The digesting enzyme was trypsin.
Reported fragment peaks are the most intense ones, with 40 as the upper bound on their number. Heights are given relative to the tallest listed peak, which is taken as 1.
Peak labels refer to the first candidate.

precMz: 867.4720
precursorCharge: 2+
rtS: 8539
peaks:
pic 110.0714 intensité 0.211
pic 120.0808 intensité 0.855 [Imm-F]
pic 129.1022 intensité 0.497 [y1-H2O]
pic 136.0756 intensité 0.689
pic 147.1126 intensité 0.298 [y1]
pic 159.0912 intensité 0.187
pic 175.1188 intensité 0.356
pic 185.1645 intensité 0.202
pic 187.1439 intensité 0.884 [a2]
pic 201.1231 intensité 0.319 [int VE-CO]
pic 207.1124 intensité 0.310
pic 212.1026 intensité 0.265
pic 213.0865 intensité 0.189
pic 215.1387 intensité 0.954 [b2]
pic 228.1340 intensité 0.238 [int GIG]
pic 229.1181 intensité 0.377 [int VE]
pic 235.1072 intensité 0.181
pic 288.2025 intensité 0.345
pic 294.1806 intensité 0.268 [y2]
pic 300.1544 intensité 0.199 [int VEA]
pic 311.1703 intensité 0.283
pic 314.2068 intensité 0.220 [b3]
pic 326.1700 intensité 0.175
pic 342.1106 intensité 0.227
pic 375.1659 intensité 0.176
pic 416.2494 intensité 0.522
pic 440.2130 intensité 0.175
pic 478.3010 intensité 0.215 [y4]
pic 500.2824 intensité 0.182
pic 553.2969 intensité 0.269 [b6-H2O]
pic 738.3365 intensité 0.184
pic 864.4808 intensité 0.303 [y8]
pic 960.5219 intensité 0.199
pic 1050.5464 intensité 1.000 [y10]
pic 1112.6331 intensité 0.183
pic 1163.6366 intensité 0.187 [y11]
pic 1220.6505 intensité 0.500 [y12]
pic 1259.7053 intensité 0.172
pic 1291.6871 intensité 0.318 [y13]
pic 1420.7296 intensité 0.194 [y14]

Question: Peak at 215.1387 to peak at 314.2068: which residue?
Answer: Difference 99.0681, in line with valine (V) (residue mass 99.0684).

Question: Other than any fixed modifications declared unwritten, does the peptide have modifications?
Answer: No modifications to list.

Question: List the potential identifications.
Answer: TIVEAGIGEGTIDAIFK
Probability: 99%
Runners-up: none close

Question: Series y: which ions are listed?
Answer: y1, y2, y4, y8, y10, y11, y12, y13 and y14.

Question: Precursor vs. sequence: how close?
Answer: Computed m/z 867.4696, giving +2.7 ppm error.

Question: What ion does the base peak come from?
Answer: Peak at m/z 1050.5464, assigned y10: the last 10 residues (GEGTIDAIFK), charge 1+.

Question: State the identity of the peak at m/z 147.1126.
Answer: m/z 147.1126 is assigned as y1, that is, the last residue (K), charge 1+.